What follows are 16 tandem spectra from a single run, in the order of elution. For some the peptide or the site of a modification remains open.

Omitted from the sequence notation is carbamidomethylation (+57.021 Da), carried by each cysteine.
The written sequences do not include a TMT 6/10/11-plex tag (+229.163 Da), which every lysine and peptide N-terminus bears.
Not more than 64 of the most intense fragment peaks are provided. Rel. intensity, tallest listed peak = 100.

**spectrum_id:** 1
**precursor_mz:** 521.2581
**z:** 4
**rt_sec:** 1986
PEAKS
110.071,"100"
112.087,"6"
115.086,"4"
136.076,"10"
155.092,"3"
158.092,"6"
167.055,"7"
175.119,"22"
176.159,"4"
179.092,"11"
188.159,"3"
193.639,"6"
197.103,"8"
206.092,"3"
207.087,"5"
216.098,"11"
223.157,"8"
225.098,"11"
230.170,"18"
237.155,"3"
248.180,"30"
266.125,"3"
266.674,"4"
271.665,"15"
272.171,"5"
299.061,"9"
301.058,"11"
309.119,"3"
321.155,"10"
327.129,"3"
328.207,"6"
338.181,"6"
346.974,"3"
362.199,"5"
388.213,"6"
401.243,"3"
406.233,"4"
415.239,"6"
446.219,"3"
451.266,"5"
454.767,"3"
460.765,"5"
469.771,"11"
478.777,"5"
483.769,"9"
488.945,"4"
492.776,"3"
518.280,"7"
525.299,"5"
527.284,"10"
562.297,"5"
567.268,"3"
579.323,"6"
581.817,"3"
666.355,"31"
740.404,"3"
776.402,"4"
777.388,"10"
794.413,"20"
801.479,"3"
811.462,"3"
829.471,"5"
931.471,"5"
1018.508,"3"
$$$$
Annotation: 175.119 (y1), 338.181 (y2), 451.266 (y3), 579.323 (y4), 666.355 (y5), 794.413 (y6), 931.471 (y7), 1018.508 (y8), 193.639 (b1++), 237.155 (b2++), 158.092 (y1-NH3), 321.155 (y2-NH3), 562.297 (y4-NH3), 776.402 (y6-H2O), 777.388 (y6-NH3), 271.665 (b3-H3PO4++), 328.207 (b4-H3PO4++), 829.471 (b6-H3PO4), 415.239 (b6-H3PO4++), 483.769 (b7-H3PO4++), 527.284 (b8-H3PO4++), 567.268 (b8-H2O++), 197.103 (SH-CO internal), 207.087 (SH-H2O internal), 216.098 (QS internal), 225.098 (SH internal), 266.125 (HQ internal), 110.071 (immonium H), 112.087 (immonium R-NH3), 136.076 (immonium Y), 230.170 (cleaved tag)
Sequences that fit: {"RSS[+79.9663]LSSHSHQSQIYR": "80%", "RS[+79.9663]SLSSHSHQSQIYR": "15%"}

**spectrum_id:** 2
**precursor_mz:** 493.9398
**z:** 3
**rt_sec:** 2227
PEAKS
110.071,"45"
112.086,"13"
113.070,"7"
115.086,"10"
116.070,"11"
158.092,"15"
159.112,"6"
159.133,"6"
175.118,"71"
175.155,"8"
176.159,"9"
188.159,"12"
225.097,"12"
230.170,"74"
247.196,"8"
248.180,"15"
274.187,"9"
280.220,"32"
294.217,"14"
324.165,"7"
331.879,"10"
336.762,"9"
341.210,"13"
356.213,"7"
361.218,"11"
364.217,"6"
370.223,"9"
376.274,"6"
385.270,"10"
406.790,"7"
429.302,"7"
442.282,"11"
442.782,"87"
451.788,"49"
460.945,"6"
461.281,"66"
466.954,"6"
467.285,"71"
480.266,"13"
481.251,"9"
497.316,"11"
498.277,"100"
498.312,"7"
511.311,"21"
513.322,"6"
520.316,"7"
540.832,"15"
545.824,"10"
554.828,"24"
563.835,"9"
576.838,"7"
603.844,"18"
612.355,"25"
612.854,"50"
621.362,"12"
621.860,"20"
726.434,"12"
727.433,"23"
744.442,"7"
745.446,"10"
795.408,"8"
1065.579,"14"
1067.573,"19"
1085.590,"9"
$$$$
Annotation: 175.118 (y1), 274.187 (y2), 361.218 (y3), 498.277 (y4), 294.217 (b1++), 158.092 (y1-NH3), 480.266 (y4-H2O), 481.251 (y4-NH3), 795.408 (y7-H3PO4), 385.270 (b3-H3PO4++), 442.782 (b4-H3PO4++), 511.311 (b5-H3PO4++), 554.828 (b6-H3PO4++), 461.281 (precursor-H3PO4+++), 225.097 (HS internal), 324.165 (HSV internal), 110.071 (immonium H), 112.086 (immonium R-NH3), 230.170 (cleaved tag)
Sequences that fit: {"KLS[+79.9663]DHSVR": "99%"}

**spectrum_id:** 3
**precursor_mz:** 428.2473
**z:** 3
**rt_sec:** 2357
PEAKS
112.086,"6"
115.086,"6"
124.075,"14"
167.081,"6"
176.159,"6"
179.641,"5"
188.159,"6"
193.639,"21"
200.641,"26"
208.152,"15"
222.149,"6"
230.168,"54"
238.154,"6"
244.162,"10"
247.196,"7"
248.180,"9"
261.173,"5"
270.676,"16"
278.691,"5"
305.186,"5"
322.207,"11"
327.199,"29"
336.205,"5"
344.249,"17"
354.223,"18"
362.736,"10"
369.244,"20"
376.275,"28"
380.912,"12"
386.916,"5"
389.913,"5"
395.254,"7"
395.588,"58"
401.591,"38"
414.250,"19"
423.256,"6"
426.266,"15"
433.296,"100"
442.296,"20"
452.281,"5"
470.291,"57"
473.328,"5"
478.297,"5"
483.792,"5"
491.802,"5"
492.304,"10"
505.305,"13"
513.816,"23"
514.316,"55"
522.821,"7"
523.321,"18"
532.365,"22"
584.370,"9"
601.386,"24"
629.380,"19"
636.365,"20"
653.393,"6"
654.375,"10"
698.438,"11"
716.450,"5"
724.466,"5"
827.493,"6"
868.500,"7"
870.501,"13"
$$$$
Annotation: 376.275 (y1), 433.296 (y2), 532.365 (y3), 193.639 (b1++), 244.162 (b2++), 584.370 (b3), 601.386 (y4-H3PO4), 698.438 (y5-H3PO4), 470.291 (b2-NH3), 653.393 (b4-H3PO4), 327.199 (b4-H3PO4++), 395.588 (precursor-H3PO4+++), 112.086 (immonium R-NH3), 230.168 (cleaved tag)
Sequences that fit: {"RTPS[+79.9663]VGK": "95%"}

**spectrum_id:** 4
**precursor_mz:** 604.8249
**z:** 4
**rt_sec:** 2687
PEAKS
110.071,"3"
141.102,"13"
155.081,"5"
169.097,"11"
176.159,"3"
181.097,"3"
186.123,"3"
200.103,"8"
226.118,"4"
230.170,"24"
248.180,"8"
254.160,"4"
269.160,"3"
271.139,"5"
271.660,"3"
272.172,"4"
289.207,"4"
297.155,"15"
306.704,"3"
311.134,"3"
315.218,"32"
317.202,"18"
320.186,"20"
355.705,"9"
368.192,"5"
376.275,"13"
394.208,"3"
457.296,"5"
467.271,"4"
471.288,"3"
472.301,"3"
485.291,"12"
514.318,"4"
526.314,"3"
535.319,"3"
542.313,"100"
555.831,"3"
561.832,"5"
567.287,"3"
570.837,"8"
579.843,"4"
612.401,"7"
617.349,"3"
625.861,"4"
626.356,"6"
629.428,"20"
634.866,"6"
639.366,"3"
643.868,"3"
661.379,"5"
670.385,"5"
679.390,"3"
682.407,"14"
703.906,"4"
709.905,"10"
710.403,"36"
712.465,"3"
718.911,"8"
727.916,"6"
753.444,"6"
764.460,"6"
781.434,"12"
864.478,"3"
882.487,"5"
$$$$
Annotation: 376.275 (y1), 629.428 (y3), 315.218 (y3++), 317.202 (b1), 485.291 (b3), 542.313 (b4), 639.366 (b5), 710.403 (b6), 781.434 (b7), 882.487 (b8), 612.401 (y3-NH3), 306.704 (y3-NH3++), 712.465 (y4-H3PO4), 471.288 (y7-H3PO4++), 535.319 (y8-H3PO4++), 570.837 (y9-H3PO4++), 634.866 (y10-H3PO4++), 670.385 (y11-H3PO4++), 718.911 (y12-H3PO4++), 864.478 (b8-H2O), 289.207 (a1), 457.296 (a3), 514.318 (a4), 682.407 (a6), 753.444 (a7), 141.102 (PA-CO internal), 155.081 (GP internal), 169.097 (PA internal), 200.103 (AQ internal), 226.118 (PAG internal), 254.160 (PR internal), 271.139 (AQA internal), 297.155 (PAQ internal), 368.192 (PAQA internal), 394.208 (PAGPA internal), 567.287 (PAQAQA internal), 230.170 (cleaved tag)
Sequences that fit: {"SPAGPAATPAQAQAAST[+79.9663]PRK": "90%", "SPAGPAATPAQAQAAS[+79.9663]TPRK": "5%"}

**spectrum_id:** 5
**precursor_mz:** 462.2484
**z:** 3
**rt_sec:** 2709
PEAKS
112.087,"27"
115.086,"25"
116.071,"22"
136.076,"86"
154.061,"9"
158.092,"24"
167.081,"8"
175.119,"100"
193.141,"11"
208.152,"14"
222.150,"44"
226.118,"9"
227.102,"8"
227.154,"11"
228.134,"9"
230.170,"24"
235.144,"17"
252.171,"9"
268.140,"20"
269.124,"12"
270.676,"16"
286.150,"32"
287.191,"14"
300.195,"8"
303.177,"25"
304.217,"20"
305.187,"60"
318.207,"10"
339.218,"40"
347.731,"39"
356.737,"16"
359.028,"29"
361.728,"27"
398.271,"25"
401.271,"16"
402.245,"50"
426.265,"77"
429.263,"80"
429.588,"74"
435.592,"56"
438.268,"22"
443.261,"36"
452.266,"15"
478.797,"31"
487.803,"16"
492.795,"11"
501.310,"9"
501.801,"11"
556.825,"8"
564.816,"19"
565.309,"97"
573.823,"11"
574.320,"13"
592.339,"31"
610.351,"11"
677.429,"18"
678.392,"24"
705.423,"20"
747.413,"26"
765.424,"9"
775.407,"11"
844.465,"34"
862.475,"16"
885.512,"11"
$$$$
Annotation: 175.119 (y1), 303.177 (y2), 402.245 (y3), 565.309 (y4), 678.392 (y5), 287.191 (b1), 222.150 (b2++), 270.676 (b3++), 158.092 (y1-NH3), 286.150 (y2-NH3), 747.413 (y6-H3PO4), 844.465 (y7-H3PO4), 426.265 (b2-NH3), 305.187 (b4-H3PO4++), 361.728 (b5-H3PO4++), 885.512 (b6-H3PO4), 443.261 (b6-H3PO4++), 492.795 (b7-H3PO4++), 556.825 (b8-H3PO4++), 429.588 (precursor-H3PO4+++), 228.134 (VQ internal), 112.087 (immonium R-NH3), 136.076 (immonium Y), 230.170 (cleaved tag)
Sequences that fit: {"GRPS[+79.9663]LYVQR": "99%"}

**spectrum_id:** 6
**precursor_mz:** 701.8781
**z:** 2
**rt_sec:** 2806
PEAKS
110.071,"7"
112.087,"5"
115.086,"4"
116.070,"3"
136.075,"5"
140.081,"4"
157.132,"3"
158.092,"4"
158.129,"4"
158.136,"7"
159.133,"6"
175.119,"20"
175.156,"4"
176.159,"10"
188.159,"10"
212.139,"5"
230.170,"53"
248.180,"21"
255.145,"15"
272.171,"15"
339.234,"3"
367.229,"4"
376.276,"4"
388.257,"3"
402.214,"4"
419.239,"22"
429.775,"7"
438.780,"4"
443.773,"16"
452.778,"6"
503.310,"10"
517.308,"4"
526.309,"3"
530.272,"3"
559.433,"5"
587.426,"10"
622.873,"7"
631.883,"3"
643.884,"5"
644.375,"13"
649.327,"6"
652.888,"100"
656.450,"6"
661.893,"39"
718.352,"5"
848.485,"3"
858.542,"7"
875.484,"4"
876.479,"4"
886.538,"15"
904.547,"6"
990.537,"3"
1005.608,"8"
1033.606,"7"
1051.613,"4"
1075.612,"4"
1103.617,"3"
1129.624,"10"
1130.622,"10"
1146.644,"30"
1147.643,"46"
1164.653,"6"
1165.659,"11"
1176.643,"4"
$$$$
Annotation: 175.119 (y1), 272.171 (y2), 419.239 (y3), 649.327 (y5), 587.426 (b1), 158.092 (y1-NH3), 255.145 (y2-NH3), 402.214 (y3-NH3), 530.272 (y4-H2O), 718.352 (y6-H3PO4), 656.450 (b2-H3PO4), 886.538 (b4-H3PO4), 443.773 (b4-H3PO4++), 1033.606 (b5-H3PO4), 517.308 (b5-H3PO4++), 559.433 (a1), 652.888 (precursor-H3PO4++), 112.087 (immonium R-NH3), 230.170 (cleaved tag)
Sequences that fit: {"KS[+79.9663]TEFPR": "98%"}

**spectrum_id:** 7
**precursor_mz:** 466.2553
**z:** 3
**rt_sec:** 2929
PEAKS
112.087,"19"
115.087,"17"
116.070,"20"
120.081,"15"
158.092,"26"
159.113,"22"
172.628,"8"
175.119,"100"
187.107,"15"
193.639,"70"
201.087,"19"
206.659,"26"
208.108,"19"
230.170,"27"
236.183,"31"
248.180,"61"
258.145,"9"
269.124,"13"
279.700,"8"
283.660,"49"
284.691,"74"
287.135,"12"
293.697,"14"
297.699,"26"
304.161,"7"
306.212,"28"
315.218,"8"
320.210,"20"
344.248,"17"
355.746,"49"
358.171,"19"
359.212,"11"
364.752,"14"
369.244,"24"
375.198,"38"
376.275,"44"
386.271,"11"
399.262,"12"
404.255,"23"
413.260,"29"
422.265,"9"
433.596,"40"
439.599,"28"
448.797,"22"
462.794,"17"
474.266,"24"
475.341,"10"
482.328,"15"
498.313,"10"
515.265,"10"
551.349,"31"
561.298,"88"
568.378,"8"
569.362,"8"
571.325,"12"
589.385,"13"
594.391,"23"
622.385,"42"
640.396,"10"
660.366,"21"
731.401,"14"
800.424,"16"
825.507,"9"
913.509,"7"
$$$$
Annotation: 175.119 (y1), 304.161 (y2), 375.198 (y3), 474.266 (y4), 561.298 (y5), 660.366 (y6), 731.401 (y7), 386.271 (b1), 193.639 (b1++), 158.092 (y1-NH3), 287.135 (y2-NH3), 358.171 (y3-NH3), 800.424 (y8-H3PO4), 913.509 (y9-H3PO4), 482.328 (b2-NH3), 568.378 (b3-H3PO4), 284.691 (b3-H3PO4++), 320.210 (b4-H3PO4++), 825.507 (b6-H3PO4), 413.260 (b6-H3PO4++), 462.794 (b7-H3PO4++), 498.313 (b8-H3PO4++), 433.596 (precursor-H3PO4+++), 159.113 (VS-CO internal), 187.107 (VS internal), 201.087 (AE internal), 258.145 (AVS internal), 112.087 (immonium R-NH3), 230.170 (cleaved tag)
Sequences that fit: {"RIS[+79.9663]AVSVAER": "99%"}

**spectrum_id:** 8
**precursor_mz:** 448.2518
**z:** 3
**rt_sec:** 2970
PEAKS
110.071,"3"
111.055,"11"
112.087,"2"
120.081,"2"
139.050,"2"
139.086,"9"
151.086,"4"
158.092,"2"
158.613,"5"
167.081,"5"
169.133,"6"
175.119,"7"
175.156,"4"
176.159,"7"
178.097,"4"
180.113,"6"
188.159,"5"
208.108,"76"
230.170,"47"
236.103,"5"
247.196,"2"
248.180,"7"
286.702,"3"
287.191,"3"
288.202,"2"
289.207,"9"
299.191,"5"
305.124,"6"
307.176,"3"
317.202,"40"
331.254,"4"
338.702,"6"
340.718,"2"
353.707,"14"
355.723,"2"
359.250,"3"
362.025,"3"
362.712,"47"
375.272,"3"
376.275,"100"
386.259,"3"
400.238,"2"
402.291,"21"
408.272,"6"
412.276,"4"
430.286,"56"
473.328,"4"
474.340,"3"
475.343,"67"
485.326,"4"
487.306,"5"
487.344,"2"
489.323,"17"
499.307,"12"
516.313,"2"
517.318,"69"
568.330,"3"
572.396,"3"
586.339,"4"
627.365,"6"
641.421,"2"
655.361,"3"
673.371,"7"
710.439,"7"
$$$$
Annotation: 376.275 (y1), 475.343 (y2), 572.396 (y3), 286.702 (y3++), 317.202 (b1), 430.286 (b2), 517.318 (b3), 359.250 (y1-NH3), 641.421 (y4-H3PO4), 412.276 (b2-H2O), 499.307 (b3-H2O), 586.339 (b4-H2O), 673.371 (b5-H3PO4), 289.207 (a1), 402.291 (a2), 489.323 (a3), 230.170 (cleaved tag)
Sequences that fit: {"SLSSS[+79.9663]PVK": "85%", "SLSS[+79.9663]SPVK": "10%"}

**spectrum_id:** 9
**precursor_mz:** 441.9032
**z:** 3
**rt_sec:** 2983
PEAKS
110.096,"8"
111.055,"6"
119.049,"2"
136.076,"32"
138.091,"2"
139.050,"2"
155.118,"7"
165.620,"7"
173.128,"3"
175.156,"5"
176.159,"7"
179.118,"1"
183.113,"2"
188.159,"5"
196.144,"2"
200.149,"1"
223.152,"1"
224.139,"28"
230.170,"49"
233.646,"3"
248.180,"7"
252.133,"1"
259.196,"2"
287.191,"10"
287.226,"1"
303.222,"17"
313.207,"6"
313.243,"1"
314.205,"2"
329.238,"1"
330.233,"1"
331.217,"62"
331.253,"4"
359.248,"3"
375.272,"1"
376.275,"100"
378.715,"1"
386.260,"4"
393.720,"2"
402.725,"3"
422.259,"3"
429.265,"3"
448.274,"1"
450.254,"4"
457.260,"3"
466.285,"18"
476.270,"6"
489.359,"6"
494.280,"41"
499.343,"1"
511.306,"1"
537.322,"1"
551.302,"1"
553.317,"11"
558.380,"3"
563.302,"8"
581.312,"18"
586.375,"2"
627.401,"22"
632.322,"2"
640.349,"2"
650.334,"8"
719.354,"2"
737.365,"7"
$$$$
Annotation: 376.275 (y1), 489.359 (y2), 331.217 (b1), 494.280 (b2), 581.312 (b3), 359.248 (y1-NH3), 558.380 (y3-H3PO4), 476.270 (b2-H2O), 563.302 (b3-H2O), 650.334 (b4-H2O), 737.365 (b5-H3PO4), 303.222 (a1), 466.285 (a2), 553.317 (a3), 136.076 (immonium Y), 230.170 (cleaved tag)
Sequences that fit: {"TYSSS[+79.9663]LK": "55%", "TYSS[+79.9663]SLK": "45%"}

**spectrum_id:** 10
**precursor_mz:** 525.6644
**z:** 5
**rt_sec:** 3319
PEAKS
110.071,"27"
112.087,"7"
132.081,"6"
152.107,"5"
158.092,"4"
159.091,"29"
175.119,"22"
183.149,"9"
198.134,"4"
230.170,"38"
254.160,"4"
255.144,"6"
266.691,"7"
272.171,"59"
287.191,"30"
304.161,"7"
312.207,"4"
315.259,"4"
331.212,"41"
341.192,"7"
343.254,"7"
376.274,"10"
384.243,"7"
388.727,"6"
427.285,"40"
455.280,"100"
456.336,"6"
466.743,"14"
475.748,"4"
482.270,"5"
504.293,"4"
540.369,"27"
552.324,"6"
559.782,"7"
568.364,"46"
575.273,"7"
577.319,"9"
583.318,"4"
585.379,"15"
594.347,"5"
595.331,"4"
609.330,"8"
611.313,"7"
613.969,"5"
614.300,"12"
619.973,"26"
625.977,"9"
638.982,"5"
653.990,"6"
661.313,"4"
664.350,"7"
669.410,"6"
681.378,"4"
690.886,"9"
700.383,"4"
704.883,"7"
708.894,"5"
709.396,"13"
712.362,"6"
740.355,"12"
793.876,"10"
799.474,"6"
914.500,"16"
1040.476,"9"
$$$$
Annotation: 175.119 (y1), 272.171 (y2), 287.191 (b1), 384.243 (b2), 455.280 (b3), 568.364 (b4), 669.410 (b5), 704.883 (b11++), 158.092 (y1-NH3), 254.160 (y2-H2O), 255.144 (y2-NH3), 341.192 (y3-H3PO4), 594.347 (y5-H3PO4), 681.378 (y6-H3PO4), 466.743 (y9-H3PO4++), 559.782 (y10-H3PO4++), 427.285 (a3), 540.369 (a4), 482.270 (PIRD internal), 611.313 (PIRDE internal), 740.355 (PIRDEE internal), 110.071 (immonium H), 112.087 (immonium R-NH3), 159.091 (immonium W), 230.170 (cleaved tag)
Sequences that fit: {"GPALTPIRDEEWGGHSPRS[+79.9663]PR": "95%", "GPALTPIRDEEWGGHS[+79.9663]PRSPR": "5%"}

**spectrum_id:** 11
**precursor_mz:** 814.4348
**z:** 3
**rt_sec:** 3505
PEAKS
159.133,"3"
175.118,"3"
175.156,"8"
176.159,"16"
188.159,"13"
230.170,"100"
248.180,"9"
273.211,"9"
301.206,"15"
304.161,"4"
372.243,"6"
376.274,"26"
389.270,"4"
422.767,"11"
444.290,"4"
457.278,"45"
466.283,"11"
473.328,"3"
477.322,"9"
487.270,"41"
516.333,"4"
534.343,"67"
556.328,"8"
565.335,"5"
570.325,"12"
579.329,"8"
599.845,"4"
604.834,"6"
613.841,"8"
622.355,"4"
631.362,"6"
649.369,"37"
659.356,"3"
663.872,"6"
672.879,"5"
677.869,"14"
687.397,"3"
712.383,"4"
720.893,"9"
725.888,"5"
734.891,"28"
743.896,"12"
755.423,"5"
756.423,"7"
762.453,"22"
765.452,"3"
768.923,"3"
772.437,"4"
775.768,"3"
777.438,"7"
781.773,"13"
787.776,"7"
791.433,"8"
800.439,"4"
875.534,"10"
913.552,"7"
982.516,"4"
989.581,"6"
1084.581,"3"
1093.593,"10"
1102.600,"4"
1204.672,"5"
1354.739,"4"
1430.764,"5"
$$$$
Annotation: 376.274 (y1), 477.322 (y2), 534.343 (y3), 649.369 (y4), 762.453 (y5), 875.534 (y6), 989.581 (y7), 1204.672 (y9), 1430.764 (y11), 301.206 (b1), 372.243 (b2), 487.270 (b3), 422.767 (b4++), 516.333 (y3-H2O), 631.362 (y4-H2O), 913.552 (b5-H3PO4), 457.278 (b5-H3PO4++), 570.325 (b7-H3PO4++), 613.841 (b8-H3PO4++), 1354.739 (b9-H3PO4), 677.869 (b9-H3PO4++), 734.891 (b10-H3PO4++), 791.433 (b11-H3PO4++), 273.211 (a1), 781.773 (precursor-H3PO4+++), 230.170 (cleaved tag)
Sequences that fit: {"AADKS[+79.9663]PESQNLIDGTK": "99%"}

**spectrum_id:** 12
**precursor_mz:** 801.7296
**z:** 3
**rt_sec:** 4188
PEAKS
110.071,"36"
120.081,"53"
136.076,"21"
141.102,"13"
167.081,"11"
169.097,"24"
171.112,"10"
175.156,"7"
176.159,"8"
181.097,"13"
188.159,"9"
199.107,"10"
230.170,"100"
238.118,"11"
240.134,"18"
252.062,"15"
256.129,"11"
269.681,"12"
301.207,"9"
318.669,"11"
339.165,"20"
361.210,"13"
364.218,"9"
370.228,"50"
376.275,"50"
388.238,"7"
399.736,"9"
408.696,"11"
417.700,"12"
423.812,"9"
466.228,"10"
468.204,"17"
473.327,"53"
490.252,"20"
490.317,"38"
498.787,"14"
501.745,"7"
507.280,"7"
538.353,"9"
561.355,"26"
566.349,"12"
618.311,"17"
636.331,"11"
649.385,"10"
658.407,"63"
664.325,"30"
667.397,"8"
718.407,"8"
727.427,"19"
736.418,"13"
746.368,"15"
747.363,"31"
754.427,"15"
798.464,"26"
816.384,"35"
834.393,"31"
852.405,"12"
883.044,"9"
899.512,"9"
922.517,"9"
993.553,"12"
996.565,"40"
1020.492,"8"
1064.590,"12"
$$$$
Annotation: 376.275 (y1), 490.317 (y2), 561.355 (y3), 658.407 (y4), 301.207 (b1), 468.204 (b2), 664.325 (b4), 852.405 (b6), 1020.492 (b8), 727.427 (y5-H3PO4), 364.218 (y5-H3PO4++), 798.464 (y6-H3PO4), 399.736 (y6-H3PO4++), 899.512 (y7-H3PO4), 996.565 (y8-H3PO4), 498.787 (y8-H3PO4++), 370.228 (b2-H3PO4), 566.349 (b4-H3PO4), 667.397 (b5-H3PO4), 747.363 (b5-H2O), 754.427 (b6-H3PO4), 834.393 (b6-H2O), 922.517 (b8-H3PO4), 993.553 (b9-H3PO4), 1064.590 (b10-H3PO4), 636.331 (a4), 141.102 (PA-CO internal), 169.097 (PA internal), 171.112 (PT-CO internal), 181.097 (PT-H2O internal), 199.107 (PT internal), 238.118 (SPA-H2O internal), 240.134 (PAA internal), 256.129 (SPA internal), 120.081 (immonium F), 230.170 (cleaved tag)
Sequences that fit: {"AS[+79.9663]PVTSPAAAFPTAS[+79.9663]PANK": "99%"}

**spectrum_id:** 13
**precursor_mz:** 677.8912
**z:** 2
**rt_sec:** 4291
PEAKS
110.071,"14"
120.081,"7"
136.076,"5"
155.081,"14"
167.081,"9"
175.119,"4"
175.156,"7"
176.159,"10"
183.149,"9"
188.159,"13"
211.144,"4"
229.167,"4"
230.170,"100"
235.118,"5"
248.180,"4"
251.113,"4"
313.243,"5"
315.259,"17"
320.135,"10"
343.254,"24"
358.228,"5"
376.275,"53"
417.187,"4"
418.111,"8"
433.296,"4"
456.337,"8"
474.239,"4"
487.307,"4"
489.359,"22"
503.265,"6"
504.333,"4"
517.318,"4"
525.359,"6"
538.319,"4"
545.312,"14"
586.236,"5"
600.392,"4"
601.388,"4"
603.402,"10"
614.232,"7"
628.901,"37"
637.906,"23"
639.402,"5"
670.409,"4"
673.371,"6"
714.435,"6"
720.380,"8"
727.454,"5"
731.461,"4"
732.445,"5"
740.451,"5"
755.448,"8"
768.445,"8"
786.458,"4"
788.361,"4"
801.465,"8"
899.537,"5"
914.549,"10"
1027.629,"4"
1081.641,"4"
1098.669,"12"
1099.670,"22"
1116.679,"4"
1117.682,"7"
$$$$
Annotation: 376.275 (y1), 489.359 (y2), 732.445 (y4), 343.254 (b1), 456.337 (b2), 600.392 (y3-H2O), 714.435 (y4-H2O), 801.465 (y5-H3PO4), 914.549 (y6-H3PO4), 525.359 (b3-H3PO4), 639.402 (b4-H3PO4), 768.445 (b5-H3PO4), 315.259 (a1), 628.901 (precursor-H3PO4++), 230.170 (cleaved tag)
Sequences that fit: {"LLS[+79.9663]NELK": "99%"}

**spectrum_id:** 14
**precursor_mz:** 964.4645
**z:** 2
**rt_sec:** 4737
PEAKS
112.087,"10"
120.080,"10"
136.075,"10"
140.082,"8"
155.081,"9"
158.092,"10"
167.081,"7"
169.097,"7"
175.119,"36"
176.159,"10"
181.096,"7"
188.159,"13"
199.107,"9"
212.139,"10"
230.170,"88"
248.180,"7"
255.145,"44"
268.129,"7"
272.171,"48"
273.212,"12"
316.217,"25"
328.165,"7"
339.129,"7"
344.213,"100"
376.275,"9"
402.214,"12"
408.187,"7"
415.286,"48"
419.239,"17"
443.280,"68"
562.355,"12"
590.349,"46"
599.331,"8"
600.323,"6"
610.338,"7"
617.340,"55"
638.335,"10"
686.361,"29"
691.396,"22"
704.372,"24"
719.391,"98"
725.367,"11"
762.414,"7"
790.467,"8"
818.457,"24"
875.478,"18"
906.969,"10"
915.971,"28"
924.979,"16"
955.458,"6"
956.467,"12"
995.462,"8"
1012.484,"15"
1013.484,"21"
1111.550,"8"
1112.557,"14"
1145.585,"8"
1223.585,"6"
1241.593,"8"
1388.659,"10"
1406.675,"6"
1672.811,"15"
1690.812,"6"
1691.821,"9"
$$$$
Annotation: 175.119 (y1), 272.171 (y2), 419.239 (y3), 617.340 (y5), 344.213 (b1), 443.280 (b2), 590.349 (b3), 719.391 (b4), 818.457 (b5), 875.478 (b6), 158.092 (y1-NH3), 255.145 (y2-NH3), 402.214 (y3-NH3), 599.331 (y5-H2O), 686.361 (y6-H3PO4), 1012.484 (y10-H3PO4), 1111.550 (y11-H3PO4), 316.217 (a1), 415.286 (a2), 562.355 (a3), 691.396 (a4), 790.467 (a5), 955.458 (precursor-H2O++), 155.081 (GP internal), 181.096 (PT-H2O internal), 199.107 (PT internal), 112.087 (immonium R-NH3), 120.080 (immonium F), 230.170 (cleaved tag)
Sequences that fit: {"NVFEVGPGDS[+79.9663]PTFPR": "99%"}

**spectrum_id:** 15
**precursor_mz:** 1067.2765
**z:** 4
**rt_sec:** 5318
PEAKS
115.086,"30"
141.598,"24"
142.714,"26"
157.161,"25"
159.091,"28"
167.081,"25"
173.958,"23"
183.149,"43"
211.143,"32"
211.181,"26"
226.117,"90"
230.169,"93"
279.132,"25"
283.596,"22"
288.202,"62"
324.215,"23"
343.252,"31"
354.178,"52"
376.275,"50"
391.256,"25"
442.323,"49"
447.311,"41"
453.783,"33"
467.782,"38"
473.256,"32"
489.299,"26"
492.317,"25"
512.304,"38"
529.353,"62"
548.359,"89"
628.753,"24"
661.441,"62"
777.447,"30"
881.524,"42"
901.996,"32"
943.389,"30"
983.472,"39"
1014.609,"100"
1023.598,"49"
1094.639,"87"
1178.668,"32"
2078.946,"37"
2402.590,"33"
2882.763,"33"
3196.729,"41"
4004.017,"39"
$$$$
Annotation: 376.275 (y1), 447.311 (y2), 548.359 (y3), 661.441 (y4), 1014.609 (y7), 343.252 (b1), 442.323 (b2), 529.353 (b3), 881.524 (b7), 1023.598 (b9), 1094.639 (b10), 354.178 (PQQ internal), 230.169 (cleaved tag)
Sequences that fit: {"LVSPPASAAASS[+79.9663]PSSS[+79.9663]PSPQPVSELDLSSEPQQLTAK": "15%", "LVSPPASAAASS[+79.9663]PSSSPS[+79.9663]PQPVSELDLSSEPQQLTAK": "15%", "LVSPPASAAASSPSSS[+79.9663]PS[+79.9663]PQPVSELDLSSEPQQLTAK": "10%"}

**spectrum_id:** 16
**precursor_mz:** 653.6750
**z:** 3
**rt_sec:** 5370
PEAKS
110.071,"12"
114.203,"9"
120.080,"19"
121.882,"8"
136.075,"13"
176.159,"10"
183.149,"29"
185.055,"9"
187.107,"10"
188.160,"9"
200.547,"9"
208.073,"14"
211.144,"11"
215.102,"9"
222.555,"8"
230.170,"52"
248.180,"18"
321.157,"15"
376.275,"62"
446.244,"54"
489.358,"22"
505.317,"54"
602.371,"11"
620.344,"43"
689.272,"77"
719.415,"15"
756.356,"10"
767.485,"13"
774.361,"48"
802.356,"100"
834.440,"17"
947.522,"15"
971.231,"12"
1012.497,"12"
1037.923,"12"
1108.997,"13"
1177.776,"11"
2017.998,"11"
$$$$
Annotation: 376.275 (y1), 505.317 (y2), 620.344 (y3), 719.415 (y4), 834.440 (y5), 947.522 (y6), 446.244 (b2), 689.272 (b3), 802.356 (b4), 1012.497 (b6), 774.361 (a4), 183.149 (IP-CO internal), 187.107 (DV-CO internal), 211.144 (IP internal), 215.102 (DV internal), 136.075 (immonium Y), 230.170 (cleaved tag)
Sequences that fit: {"TDY[+79.9663]IPLLDVDEK": "99%"}

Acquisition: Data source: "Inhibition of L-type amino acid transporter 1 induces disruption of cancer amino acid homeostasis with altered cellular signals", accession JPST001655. The sample originates from Homo sapiens. Experimental condition: material: biliary tract cancer cells; strain: KKU-213; time: 30 min; extract: Fe(III)-IMAC phosphopeptide enrichment. Protein digestion was performed with trypsin. Acquisition was done on Q Exactive.